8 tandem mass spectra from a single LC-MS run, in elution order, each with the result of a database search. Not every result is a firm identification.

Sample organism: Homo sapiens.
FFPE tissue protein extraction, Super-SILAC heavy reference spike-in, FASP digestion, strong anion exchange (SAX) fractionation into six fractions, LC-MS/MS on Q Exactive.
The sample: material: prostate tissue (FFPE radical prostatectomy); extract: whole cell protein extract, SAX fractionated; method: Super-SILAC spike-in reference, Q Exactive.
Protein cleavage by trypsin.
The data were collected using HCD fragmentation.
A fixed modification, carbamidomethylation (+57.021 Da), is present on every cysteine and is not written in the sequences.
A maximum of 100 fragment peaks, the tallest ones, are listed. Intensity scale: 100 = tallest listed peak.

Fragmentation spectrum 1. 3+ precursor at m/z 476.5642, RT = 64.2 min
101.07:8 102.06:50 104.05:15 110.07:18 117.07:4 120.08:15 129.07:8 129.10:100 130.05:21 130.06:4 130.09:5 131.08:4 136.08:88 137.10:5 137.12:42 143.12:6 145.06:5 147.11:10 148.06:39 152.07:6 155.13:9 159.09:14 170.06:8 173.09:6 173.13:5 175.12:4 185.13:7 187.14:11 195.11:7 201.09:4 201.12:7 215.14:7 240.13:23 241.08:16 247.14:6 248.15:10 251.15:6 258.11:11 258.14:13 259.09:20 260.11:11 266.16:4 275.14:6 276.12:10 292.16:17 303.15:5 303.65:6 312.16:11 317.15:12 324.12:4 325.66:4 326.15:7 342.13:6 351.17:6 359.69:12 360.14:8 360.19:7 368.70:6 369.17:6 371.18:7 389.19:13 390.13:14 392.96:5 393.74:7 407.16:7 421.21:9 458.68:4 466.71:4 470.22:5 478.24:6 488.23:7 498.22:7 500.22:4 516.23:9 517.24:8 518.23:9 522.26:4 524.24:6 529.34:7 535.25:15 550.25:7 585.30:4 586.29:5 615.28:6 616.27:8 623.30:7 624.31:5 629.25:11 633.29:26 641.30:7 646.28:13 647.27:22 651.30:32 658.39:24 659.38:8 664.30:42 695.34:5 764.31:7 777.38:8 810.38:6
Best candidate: unassigned

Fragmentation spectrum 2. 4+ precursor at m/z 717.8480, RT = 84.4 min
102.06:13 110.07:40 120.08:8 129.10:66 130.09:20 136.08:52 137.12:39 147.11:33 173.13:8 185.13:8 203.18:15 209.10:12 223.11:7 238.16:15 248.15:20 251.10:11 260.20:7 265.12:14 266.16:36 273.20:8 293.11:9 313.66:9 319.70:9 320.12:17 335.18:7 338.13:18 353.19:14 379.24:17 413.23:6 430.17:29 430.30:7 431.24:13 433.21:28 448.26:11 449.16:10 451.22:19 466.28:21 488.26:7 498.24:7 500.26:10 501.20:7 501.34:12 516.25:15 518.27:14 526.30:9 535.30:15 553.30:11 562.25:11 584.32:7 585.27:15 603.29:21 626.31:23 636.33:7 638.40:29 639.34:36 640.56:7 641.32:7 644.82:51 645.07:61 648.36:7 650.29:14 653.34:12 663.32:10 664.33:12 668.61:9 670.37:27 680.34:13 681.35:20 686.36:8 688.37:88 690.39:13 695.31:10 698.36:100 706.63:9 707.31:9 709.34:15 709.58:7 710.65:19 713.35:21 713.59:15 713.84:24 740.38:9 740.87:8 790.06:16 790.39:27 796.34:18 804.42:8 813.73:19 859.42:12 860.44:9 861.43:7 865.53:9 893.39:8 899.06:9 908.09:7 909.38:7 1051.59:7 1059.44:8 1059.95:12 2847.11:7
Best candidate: YEHAN(deam)DDKSSLKSDPEGENIHAGLLK
Reliability: confident
Interpreted peaks: 102.06 is imm E; 110.07 is imm H; 129.10 is y1-H2O; 130.09 is y1-NH3; 136.08 is imm Y; 147.11 is y1; 260.20 is y2; 265.12 is a2; 293.11 is b2; 319.70 is y6++; 430.17 is b3; 430.30 is y4; 501.20 is b4; 501.34 is y5; 526.30 is y10++; 638.40 is y6; 639.34 is y12++; 644.82 is y24++++; 645.07 is y24++++ iso1; 668.61 is b18+++; 695.31 is b12++; 706.63 is b19+++; 713.35 is precursor-H2O++++; 713.59 is precursor-NH3++++; 713.84 is precursor-NH3++++ iso1; 740.38 is y14++; 790.06 is y22+++; 790.39 is y22+++ iso1; 796.34 is b14++; 804.42 is y15++; 813.73 is y23+++; 859.42 is y24+++; 865.53 is y8; 908.09 is b25+++; 909.38 is b16++; 1051.59 is y10; 1059.44 is b19++; 1059.95 is b19++ iso1

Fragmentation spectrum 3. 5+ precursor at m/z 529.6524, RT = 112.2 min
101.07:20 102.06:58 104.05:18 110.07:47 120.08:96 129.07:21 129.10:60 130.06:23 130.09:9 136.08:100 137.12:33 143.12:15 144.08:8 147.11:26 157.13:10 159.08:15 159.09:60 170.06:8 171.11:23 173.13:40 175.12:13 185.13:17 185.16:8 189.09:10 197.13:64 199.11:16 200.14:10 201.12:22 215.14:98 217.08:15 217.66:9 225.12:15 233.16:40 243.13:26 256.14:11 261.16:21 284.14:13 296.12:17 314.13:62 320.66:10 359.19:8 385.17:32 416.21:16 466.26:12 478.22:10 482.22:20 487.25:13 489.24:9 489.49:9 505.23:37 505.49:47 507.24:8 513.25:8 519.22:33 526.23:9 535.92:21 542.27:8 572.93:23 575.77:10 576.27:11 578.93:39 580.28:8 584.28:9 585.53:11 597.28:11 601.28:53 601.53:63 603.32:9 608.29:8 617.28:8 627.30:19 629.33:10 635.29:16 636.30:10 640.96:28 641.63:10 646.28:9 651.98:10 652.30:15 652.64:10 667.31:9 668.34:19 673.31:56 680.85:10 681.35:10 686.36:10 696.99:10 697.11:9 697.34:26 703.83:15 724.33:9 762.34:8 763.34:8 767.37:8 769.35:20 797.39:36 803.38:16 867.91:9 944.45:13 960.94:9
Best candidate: EIPTDAPWEAQHADKWDKM(ox)TMK
Reliability: tentative
Competing matches: EIPTDAPWEAQHADKWDKMTM(ox)K (tentative)
Interpreted peaks (best match): 101.07 is imm Q; 102.06 is a1; 104.05 is imm M; 110.07 is imm H; 129.10 is y1-H2O; 130.09 is y1-NH3; 147.11 is y1; 159.09 is imm W; 215.14 is a2; 225.12 is b2-H2O; 243.13 is b2; 296.12 is int PTD-H2O; 314.13 is int PTD; 385.17 is int PTDA; 478.22 is y7++; 482.22 is int PTDAP; 526.23 is y4; 535.92 is y13+++; 542.27 is y8++; 578.93 is y14+++; 627.30 is b6; 640.96 is y15+++; 673.31 is y16+++; 696.99 is y17+++; 703.83 is y11++; 769.35 is y6; 803.38 is y13++; 960.94 is y15++

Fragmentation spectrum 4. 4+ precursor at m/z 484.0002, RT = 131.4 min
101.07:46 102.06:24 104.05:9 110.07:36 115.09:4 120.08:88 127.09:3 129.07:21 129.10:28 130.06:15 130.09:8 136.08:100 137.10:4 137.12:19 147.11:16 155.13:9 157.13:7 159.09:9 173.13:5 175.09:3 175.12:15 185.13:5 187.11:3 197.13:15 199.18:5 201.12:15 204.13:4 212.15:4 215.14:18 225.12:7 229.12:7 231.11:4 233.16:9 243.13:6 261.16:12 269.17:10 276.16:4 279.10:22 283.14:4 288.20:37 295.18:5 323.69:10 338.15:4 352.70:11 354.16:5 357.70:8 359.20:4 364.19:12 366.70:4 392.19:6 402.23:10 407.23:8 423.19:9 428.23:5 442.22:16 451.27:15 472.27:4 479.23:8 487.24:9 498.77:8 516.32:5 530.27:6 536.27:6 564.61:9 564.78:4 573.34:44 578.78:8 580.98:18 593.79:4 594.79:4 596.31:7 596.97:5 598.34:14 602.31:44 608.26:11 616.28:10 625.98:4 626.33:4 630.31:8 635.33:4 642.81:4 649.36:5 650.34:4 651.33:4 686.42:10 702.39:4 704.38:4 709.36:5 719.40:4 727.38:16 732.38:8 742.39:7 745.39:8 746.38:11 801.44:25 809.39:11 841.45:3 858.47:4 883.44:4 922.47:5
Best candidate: GAIREFAEHICLLM(ox)EK
Reliability: confident
Interpreted peaks: 101.07 is a2; 102.06 is imm E; 104.05 is imm M; 110.07 is imm H; 120.08 is imm F; 129.07 is b2; 129.10 is y1-H2O; 130.09 is y1-NH3; 147.11 is y1; 276.16 is y2; 338.15 is int AEH; 423.19 is y3; 472.27 is y4-CH4SO; 530.27 is y8++; 536.27 is y4; 564.61 is y13+++; 594.79 is y9++; 602.31 is y14+++; 625.98 is y15+++; 630.31 is y10++; 642.81 is b11++; 649.36 is y5; 745.39 is b7; 809.39 is y6; 858.47 is y7-CH4SO; 922.47 is y7

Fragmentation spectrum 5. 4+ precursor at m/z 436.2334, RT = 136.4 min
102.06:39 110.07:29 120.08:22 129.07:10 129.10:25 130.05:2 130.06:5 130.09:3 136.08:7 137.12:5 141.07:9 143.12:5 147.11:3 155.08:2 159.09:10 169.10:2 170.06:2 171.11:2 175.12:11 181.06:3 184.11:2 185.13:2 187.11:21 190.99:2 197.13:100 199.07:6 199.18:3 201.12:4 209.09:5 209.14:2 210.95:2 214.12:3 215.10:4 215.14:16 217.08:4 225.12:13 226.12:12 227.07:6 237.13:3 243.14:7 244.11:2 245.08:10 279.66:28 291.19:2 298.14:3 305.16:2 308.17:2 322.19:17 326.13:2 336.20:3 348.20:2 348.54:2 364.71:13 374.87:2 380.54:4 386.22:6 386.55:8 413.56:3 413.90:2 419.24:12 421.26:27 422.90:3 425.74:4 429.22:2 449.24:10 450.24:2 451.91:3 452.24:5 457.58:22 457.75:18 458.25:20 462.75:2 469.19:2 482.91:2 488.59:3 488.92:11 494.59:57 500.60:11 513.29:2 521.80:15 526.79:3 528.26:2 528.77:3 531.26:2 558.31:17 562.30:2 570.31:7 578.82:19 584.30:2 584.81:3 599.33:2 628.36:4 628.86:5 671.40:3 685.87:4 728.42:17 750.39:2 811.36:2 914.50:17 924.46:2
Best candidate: ELEDVNKWGLHVFR
Reliability: confident
Interpreted peaks: 102.06 is a1; 110.07 is imm H; 120.08 is imm F; 143.12 is int GL-CO; 159.09 is imm W; 171.11 is int GL; 175.12 is y1; 187.11 is int DV-CO; 209.14 is int HV-CO; 214.12 is int VN; 215.10 is int DV; 215.14 is a2; 217.08 is int ED-CO; 225.12 is b2-H2O; 227.07 is int ED-H2O; 237.13 is int HV; 243.14 is int NK; 244.11 is int WG; 245.08 is int ED; 279.66 is y4++; 305.16 is y2-NH3; 308.17 is int GLH; 322.19 is y2; 336.20 is y5++; 348.20 is y8+++; 348.54 is y8+++ iso1; 364.71 is y6++; 386.22 is y9+++; 386.55 is y9+++ iso1; 419.24 is y10+++; 421.26 is y3; 429.22 is int NKW; 449.24 is y7-NH3++; 457.58 is y11+++; 457.75 is y7++; 458.25 is y7++ iso1; 469.19 is b4-H2O; 500.60 is y12+++; 513.29 is y8-NH3++; 521.80 is y8++; 558.31 is y4; 570.31 is y9-NH3++; 578.82 is y9++; 628.36 is y10++; 628.86 is y10++ iso1; 671.40 is y5; 685.87 is y11++; 728.42 is y6; 750.39 is y12++; 914.50 is y7

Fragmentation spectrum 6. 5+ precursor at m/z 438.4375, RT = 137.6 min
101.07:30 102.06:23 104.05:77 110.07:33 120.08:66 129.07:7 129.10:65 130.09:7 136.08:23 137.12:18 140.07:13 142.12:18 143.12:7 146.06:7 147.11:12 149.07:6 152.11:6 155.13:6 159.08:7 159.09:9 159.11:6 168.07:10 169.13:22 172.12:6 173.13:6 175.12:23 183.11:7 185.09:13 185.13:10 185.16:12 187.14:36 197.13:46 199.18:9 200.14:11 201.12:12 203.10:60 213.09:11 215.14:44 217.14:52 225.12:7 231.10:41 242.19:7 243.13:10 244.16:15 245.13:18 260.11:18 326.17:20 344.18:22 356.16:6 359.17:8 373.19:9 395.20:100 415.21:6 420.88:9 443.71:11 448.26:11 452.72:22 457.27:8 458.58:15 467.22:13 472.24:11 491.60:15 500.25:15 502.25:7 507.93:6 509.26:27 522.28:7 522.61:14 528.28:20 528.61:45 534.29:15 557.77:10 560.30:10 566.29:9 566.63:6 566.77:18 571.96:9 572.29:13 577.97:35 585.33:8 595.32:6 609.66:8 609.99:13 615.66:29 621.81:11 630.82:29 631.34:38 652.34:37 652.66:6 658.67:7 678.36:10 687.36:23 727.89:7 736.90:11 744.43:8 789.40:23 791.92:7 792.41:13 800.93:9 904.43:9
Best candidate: ITELMQVLKDLN(deam)HGKYER
Reliability: confident
Interpreted peaks: 101.07 is imm Q; 102.06 is imm E; 104.05 is imm M; 110.07 is imm H; 136.08 is imm Y; 175.12 is y1; 187.14 is a2; 197.13 is b2-H2O; 203.10 is int TE-CO; 213.09 is int TE-H2O; 215.14 is b2; 217.14 is int LM-CO; 225.12 is int EL-H2O; 231.10 is int TE; 242.19 is int LK; 243.13 is int EL; 245.13 is int LM; 260.11 is int MQ; 326.17 is b3-H2O; 344.18 is b3; 359.17 is int MQV; 373.19 is int LMQ; 395.20 is y6++; 420.88 is y10+++; 443.71 is y7-H2O++; 452.72 is y7++; 457.27 is b4; 458.58 is y11+++; 467.22 is y3; 491.60 is y12+++; 500.25 is y8-H2O++; 509.26 is y8++; 534.29 is y13+++; 557.77 is y9-H2O++; 566.77 is y9++; 577.97 is y14+++; 595.32 is y4; 615.66 is y15+++; 621.81 is y10-H2O++; 630.82 is y10++; 652.34 is y5; 658.67 is y16+++; 678.36 is y11-H2O++; 687.36 is y11++; 727.89 is y12-H2O++; 736.90 is y12++; 789.40 is y6; 791.92 is y13-H2O++; 792.41 is y13-NH3++; 800.93 is y13++; 904.43 is y7

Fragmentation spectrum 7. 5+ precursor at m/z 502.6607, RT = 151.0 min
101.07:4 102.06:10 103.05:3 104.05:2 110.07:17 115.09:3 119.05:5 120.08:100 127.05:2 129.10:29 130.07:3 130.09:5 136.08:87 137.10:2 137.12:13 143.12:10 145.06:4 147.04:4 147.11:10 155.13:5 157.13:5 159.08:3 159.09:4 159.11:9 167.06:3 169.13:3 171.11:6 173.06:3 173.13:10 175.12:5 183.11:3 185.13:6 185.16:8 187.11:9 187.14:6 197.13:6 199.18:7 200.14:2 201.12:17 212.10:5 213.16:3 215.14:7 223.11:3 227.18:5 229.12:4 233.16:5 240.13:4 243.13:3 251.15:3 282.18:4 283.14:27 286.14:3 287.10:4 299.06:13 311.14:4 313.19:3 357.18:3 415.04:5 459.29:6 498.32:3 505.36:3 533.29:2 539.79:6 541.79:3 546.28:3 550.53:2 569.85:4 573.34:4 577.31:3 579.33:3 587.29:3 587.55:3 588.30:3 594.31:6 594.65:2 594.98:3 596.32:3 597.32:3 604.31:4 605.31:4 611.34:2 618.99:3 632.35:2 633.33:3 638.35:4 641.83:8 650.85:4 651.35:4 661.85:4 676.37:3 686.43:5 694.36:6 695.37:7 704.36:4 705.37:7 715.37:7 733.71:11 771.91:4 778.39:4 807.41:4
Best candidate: YFDGNLEKLFAECHVINPSKK
Reliability: confident
Interpreted peaks: 102.06 is imm E; 110.07 is imm H; 120.08 is imm F; 129.10 is y1-H2O; 130.09 is y1-NH3; 136.08 is imm Y; 145.06 is int DG-CO; 147.11 is y1; 173.06 is int DG; 185.16 is int VI-CO; 212.10 is int NP; 213.16 is int VI; 215.14 is int LE-CO; 243.13 is int LE; 283.14 is a2; 287.10 is int DGN; 311.14 is b2; 313.19 is int PSK; 357.18 is int NLE; 459.29 is y4; 533.29 is y9-NH3++; 541.79 is y9++; 573.34 is y5; 597.32 is y10-H2O++; 605.31 is b10-H2O++; 633.33 is y11-NH3++; 638.35 is y16+++; 641.83 is y11++; 676.37 is y17+++; 686.43 is y6; 695.37 is y18+++; 715.37 is y12++; 733.71 is y19+++; 771.91 is y13++

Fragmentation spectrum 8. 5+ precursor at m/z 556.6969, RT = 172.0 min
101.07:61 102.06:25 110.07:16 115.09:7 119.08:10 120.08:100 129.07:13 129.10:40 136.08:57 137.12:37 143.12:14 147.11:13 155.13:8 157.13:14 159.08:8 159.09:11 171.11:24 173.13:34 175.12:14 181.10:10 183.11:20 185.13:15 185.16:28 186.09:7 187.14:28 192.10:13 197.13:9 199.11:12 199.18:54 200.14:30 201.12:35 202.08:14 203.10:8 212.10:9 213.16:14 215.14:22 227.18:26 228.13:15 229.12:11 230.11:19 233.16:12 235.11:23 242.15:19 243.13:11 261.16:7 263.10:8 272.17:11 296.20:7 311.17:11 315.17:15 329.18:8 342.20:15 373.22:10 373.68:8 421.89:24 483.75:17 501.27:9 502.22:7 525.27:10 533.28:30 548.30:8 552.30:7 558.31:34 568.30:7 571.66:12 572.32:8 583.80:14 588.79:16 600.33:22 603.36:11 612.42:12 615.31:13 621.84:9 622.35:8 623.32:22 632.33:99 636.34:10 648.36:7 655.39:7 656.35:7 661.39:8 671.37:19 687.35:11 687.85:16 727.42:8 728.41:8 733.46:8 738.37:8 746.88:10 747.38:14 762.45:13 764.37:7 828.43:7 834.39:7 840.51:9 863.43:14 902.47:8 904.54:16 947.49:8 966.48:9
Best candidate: LLDFGSLSNLQVTQPTVGM(ox)NFKTPR
Reliability: fairly confident
Interpreted peaks: 101.07 is imm Q; 120.08 is imm F; 175.12 is y1; 199.18 is a2; 227.18 is b2; 272.17 is y2; 311.17 is int QVT-H2O; 315.17 is int LSN; 329.18 is int QVT; 342.20 is b3; 373.22 is y3; 421.89 is y11+++; 483.75 is y8++; 533.28 is y9++; 583.80 is y10++; 600.33 is y11-CH4SO++; 615.31 is b6-H2O; 623.32 is y11-H2O++; 632.33 is y11++; 687.35 is y12-H2O++; 687.85 is y12-NH3++; 738.37 is y13-NH3++; 746.88 is y13++; 747.38 is y13++ iso1; 947.49 is b9; 966.48 is y8